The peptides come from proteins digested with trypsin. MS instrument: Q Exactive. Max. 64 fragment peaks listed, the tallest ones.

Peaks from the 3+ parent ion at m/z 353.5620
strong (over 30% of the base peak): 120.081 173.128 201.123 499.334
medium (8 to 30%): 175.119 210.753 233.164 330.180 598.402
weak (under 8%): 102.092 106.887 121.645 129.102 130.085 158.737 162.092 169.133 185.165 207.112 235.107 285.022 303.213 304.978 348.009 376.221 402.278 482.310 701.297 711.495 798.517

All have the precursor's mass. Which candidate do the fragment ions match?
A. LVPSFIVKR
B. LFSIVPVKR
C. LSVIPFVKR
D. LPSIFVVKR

Select B (LFSIVPVKR). Count of matched b and y ions: 3 for A, 6 for B, 4 for C and 3 for D.

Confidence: near certain
Peak identities:
* 120.081 = imm(F)
* 173.128 = int(SI-CO)
* 175.119 = y1
* 201.123 = int(SI)
* 207.112 = int(FS-CO)
* 233.164 = a2
* 235.107 = int(FS)
* 303.213 = y2
* 330.180 = b3-H2O
* 402.278 = y3
* 482.310 = y4-NH3
* 499.334 = y4
* 598.402 = y5
* 798.517 = y7